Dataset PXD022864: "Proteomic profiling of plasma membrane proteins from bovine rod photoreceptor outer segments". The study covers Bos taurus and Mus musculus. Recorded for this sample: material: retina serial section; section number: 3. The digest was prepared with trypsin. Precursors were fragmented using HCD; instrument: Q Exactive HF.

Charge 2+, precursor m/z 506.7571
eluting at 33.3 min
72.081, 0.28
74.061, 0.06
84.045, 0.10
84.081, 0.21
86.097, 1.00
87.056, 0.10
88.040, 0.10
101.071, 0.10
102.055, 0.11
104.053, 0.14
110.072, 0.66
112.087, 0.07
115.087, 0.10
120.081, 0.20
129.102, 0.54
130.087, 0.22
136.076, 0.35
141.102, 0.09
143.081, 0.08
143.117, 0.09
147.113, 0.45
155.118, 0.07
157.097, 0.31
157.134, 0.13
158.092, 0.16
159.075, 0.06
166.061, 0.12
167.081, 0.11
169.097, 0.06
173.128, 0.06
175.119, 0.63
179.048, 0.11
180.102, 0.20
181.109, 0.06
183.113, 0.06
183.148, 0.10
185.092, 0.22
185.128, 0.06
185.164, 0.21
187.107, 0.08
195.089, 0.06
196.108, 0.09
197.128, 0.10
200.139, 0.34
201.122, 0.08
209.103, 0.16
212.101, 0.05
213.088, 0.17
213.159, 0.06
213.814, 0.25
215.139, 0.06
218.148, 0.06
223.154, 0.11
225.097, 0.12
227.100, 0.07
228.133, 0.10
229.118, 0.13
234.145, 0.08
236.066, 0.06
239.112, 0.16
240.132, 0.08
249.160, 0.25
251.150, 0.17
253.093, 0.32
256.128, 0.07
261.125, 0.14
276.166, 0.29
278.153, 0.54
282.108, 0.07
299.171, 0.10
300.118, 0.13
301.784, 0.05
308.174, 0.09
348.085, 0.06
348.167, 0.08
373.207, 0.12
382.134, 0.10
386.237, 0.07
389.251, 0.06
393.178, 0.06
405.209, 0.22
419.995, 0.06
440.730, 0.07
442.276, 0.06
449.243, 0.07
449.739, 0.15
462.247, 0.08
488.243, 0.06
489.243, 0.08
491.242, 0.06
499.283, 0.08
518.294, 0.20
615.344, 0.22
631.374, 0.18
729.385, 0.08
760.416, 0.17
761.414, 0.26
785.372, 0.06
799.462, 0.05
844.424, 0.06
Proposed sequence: DHELETLR
Confidence: confident
Formula: C42H69N13O16 | Explained intensity: 28% | Cleavages seen: 6 of 7 | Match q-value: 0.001 | Protein match: Centrosome-associated protein CEP250 (Cep250, Q60952) | Location: 1808-1815 | Taxon: Mus musculus | Stretches of unproven order: T6-L7
Peak annotations: 175.119 is y1 | 389.251 is y3 | 518.294 is y4 | 631.374 is y5 | 760.416 is y6 | 449.243 is y7(2+) | 253.093 is b2 | 382.134 is b3 | 158.092 is y1-17 | 440.730 is y7-17(2+) | 239.112 is b4-18(2+) | 88.040 is a1 | 225.097 is a2 | 74.061 is imm T | 84.045 is imm E-18 | 86.097 is imm L/I | 102.055 is imm E | 110.072 is imm H | 112.087 is imm R-17